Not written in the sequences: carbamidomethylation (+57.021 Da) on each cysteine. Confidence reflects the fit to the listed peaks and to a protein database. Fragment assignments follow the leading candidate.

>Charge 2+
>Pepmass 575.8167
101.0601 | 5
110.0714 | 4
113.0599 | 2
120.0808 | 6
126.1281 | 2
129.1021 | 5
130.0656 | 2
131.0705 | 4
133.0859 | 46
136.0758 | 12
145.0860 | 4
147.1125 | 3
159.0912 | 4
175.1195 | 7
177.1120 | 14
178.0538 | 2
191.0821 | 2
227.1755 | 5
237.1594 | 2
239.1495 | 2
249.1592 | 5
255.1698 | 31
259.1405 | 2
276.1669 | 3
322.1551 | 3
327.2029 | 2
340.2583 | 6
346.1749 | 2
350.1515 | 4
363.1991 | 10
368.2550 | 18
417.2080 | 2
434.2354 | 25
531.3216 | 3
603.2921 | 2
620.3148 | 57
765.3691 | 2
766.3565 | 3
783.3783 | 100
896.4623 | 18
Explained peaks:
175.1195 → y1 +R
276.1669 → y2 +T
363.1991 → y3 +S
434.2354 → y4 +A
620.3148 → y5 +W
783.3783 → y6 +Y
896.4623 → y7 +I
255.1698 → b2 +(fo)-LL
368.2550 → b3 +I
531.3216 → b4 +Y
259.1405 → y2-NH3
346.1749 → y3-NH3
417.2080 → y4-NH3
603.2921 → y5-NH3
765.3691 → y6-H2O
766.3565 → y6-NH3
237.1594 → b2-H2O
227.1755 → a2
340.2583 → a3
322.1551 → int YW-CO
350.1515 → int YW
136.0758 → imm(Y)
159.0912 → imm(W)
Candidate sequences:
- (fo)-LLIYWASTR - strong
Modified residues: formylation on the N-terminus
Molecular formula: C55H83N13O14
Mass error: +0.5 ppm
Matched intensity: 75%
Bond coverage: 7 of 8
Measured neutral mass: 1149.619 Da

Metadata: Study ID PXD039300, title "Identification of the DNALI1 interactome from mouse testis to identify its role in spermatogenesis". The sample derives from Mus musculus. Proteins were subjected to digestion with trypsin. Note that fragments of known charge are reported as if singly charged.